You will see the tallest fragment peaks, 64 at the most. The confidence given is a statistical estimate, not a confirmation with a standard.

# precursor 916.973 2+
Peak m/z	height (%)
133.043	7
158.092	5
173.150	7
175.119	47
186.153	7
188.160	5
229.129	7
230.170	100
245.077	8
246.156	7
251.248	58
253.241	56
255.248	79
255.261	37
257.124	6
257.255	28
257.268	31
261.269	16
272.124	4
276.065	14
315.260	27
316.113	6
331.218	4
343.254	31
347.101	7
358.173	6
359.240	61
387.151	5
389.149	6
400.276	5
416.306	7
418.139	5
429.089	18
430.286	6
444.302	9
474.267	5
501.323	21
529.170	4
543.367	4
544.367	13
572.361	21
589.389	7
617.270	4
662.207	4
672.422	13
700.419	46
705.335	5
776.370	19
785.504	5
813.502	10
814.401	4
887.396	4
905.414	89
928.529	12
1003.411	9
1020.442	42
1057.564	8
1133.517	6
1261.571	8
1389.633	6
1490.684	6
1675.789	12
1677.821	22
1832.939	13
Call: (tmt)-LTGAQIN(deam)EAAC(cam)DLAR
How sure: 99%
Modified residues: a TMT 6/10/11-plex tag on the N-terminus, deamidation on N7 and carbamidomethylation on C11 | Formula: C73[13C]4H130N21[15N]O27S | Theoretical neutral mass: 1831.9301 Da | Matched intensity: 63% | Backbone bonds with an ion: 13 of 14 | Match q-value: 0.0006 | Measured neutral mass: 1831.931 Da
Matched peaks: 230.170 intact tag, 905.414 y8, 359.240 y3, 175.119 y1, 700.419 b5, 1020.442 y9, 343.254 b1, 315.260 a1, 572.361 b4, 501.323 b3, 776.370 y7, 276.065 internal C(cam)D, 1832.939 prec, 672.422 a5, 544.367 a4, 928.529 b7, 813.502 b6, 1003.411 y9-NH3, 444.302 b2, 1057.564 b8, 245.077 internal N(deam)E, 416.306 a2, 246.156 y2, 347.101 internal AC(cam)D, 229.129 y2-NH3, 133.043 imm(C(cam)), 389.149 internal C(cam)DL, 1389.633 y13, 1133.517 y10, 1490.684 y14, 257.124 internal GAQ, 358.173 internal TGAQ, 316.113 internal N(deam)EA, 387.151 internal N(deam)EAA, 705.335 y6, 785.504 a6, 474.267 y4, 158.092 y1-NH3, 418.139 internal AAC(cam)D, 887.396 y8-H2O, 617.270 y5-NH3, 272.124 internal EAA

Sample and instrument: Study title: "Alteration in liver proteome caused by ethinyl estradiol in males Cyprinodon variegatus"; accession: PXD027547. The sample is from Cyprinodon variegatus. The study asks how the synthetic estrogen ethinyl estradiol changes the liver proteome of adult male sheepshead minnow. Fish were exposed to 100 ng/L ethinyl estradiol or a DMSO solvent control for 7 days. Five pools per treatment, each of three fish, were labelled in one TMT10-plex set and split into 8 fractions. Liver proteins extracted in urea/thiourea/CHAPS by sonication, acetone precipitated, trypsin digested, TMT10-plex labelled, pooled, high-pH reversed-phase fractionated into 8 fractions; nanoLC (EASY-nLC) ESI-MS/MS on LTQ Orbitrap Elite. The protease here was trypsin. Tandem mass spectra were obtained on LTQ Orbitrap Elite.